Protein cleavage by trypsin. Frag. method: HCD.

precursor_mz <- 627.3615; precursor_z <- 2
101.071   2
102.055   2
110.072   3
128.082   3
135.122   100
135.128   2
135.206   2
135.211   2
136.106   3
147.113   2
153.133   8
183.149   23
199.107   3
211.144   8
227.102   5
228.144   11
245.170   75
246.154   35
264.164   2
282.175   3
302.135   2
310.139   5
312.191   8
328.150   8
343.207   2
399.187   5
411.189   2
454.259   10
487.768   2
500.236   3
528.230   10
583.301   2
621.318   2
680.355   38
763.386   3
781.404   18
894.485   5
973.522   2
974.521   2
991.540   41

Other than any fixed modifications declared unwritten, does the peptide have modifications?
Yes - a heavy SILAC label on K2 and a heavy SILAC label on K11.

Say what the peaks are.
153.13 -> y1, 282.18 -> y2, 454.26 -> y4, 583.30 -> y5, 680.36 -> y6, 781.40 -> y7, 894.49 -> y8, 991.54 -> y9, 135.12 -> y1-18, 136.11 -> y1-17, 264.16 -> y2-18, 763.39 -> y7-18, 973.52 -> y9-18, 974.52 -> y9-17, 245.17 -> b2-18, 246.15 -> b2-17, 343.21 -> b3-17, 101.07 -> a1, 183.15 -> int. PI-28, 199.11 -> int. TP, 211.14 -> int. PI, 227.10 -> int. PE, 302.14 -> int. ETA, 310.14 -> int. TPE-18, 312.19 -> int. PIT, 328.15 -> int. TPE, 399.19 -> int. PETA, 528.23 -> int. PETAE, 102.06 -> immonium E

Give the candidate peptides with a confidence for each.
QK[Label:13C(6)]PITPETAEK[Label:13C(6)]
Match confidence: 99%

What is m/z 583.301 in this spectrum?
The ion y5 accounts for m/z 583.301: the last 5 residues (ETAEK), charge 1+.

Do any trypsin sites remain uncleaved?
Missed sites: 0.

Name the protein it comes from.
Cell division control protein 42 homolog (Cdc42, P60766), residues 134 to 144.